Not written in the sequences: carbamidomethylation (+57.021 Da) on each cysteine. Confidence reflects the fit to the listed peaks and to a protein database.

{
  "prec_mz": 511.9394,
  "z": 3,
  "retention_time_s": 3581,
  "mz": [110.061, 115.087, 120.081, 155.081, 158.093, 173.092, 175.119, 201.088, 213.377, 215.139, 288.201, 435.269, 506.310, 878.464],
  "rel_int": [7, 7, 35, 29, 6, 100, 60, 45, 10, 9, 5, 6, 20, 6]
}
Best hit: AEELGRGESVAFLR, probability 90%
Error: +1.1 ppm | Bond coverage: 6 of 13 | Neutral mass: 1532.796 Da | Stretches of unproven order: A1-E2, E3-R6, G7-V10
Labelled peaks: 120.081 immonium F; 158.093 y1-17; 173.092 a2; 175.119 y1; 201.088 b2; 288.201 y2; 435.269 y3; 506.310 y4; 878.464 y8

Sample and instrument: The sample analysed here came from Microbacterium sp. LEw-1055. Sample details: strain: Viu22. Protein digestion was performed with trypsin. What were the spectra measured on? Q Exactive HF.